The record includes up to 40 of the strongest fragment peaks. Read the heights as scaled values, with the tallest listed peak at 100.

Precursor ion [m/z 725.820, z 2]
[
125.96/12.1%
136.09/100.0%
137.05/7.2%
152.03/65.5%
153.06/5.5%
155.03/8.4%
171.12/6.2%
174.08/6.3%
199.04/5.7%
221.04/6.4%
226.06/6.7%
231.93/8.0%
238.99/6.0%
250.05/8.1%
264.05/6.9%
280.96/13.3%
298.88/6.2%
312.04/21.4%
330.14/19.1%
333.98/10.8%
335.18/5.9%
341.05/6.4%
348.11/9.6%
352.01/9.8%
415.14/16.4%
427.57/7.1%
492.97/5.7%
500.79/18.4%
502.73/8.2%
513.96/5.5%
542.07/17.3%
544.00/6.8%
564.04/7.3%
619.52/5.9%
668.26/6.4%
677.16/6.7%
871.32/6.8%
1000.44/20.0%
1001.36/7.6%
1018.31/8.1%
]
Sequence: PGPTPSGTNVGSS(+79.97)GR, uncertain; alternatively PGPTPSGTNVGS(+79.97)SGR, outside chance; alternatively PGPT(+79.97)PSGTNVGSSGR, outside chance; alternatively PGPTPS(+79.97)GTNVGSSGR, outside chance
From protein: Protein transport protein Sec61 subunit beta (Sec61b, Q9CQS8); Residues: 2-16; Protein's organism: Mus musculus; Measured neutral mass: 1449.625 Da
Peaks accounted for, taking the likeliest candidate: 1000.44 (y11-H3PO4+); 500.79 (y11-H3PO4++); 155.03 (b2+); 231.93 (y2+); 544.00 (y6-H3PO4+); 668.26 (y14-H2O++)

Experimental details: Origin (species): Mus musculus. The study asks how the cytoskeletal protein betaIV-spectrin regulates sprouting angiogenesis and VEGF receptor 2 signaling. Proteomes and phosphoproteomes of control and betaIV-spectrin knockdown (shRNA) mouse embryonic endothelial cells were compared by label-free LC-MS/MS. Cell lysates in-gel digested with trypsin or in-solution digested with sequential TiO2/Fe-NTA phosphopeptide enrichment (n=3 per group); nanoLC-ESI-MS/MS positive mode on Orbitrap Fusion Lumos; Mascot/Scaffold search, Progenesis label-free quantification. Sample conditions: material: endothelial cells; extract: phosphopeptide enrichment, TiO2. Acquisition was done on Orbitrap Fusion Lumos. Fragment tolerance: 0.5 m/z.